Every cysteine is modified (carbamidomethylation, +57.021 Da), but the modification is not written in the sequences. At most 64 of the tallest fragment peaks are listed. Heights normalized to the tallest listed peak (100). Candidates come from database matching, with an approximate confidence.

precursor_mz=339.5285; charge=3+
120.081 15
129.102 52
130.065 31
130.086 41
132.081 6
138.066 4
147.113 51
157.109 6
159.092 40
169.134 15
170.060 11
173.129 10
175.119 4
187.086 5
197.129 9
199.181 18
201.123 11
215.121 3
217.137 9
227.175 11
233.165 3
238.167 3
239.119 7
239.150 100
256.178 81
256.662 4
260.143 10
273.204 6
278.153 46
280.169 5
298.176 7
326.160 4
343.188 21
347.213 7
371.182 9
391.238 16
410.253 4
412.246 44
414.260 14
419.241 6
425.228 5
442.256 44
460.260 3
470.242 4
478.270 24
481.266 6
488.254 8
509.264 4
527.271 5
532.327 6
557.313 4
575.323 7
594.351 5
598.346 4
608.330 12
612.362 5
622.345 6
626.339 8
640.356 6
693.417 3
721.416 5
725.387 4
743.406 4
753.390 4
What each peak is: y1 +K = 147.11, y2 +M = 278.15, y3 +L = 391.24, y4 +S = 478.27, y5 +P = 575.32, b2 +VR = 256.18, b3 +W = 442.26, b5 +PS = 626.34, y1-H2O = 129.10, y1-NH3 = 130.09, y2-H2O = 260.14, y4-H2O = 460.26, y5-H2O = 557.31, b2-H2O = 238.17, b2-NH3 = 239.15, b2-NH3^2 = 120.08, b3-NH3 = 425.23, b5-H2O = 608.33, b6-H2O = 721.42, a3 = 414.26, a5 = 598.35, int SL-CO = 173.13, int SL = 201.12, int PSL = 298.18, int RW = 343.19, int RWPS = 527.27, imm. W = 159.09
Suggested sequence: VRWPSLMK
Confidence: 99%
Could also be: nothing close
PTMs: none | Monoisotopic mass: 1015.5637 Da | Mass error: -0.0 ppm | Intensity explained: 68% | Source protein: F-box only protein 21 (FBXO21, O94952) | Residues: 79-86 | Species: Homo sapiens | Measured neutral mass: 1015.564 Da | Stretches of unproven order: V1-R2

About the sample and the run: The sample was taken from Homo sapiens. Digestion enzyme: trypsin. Fragmentation method: HCD.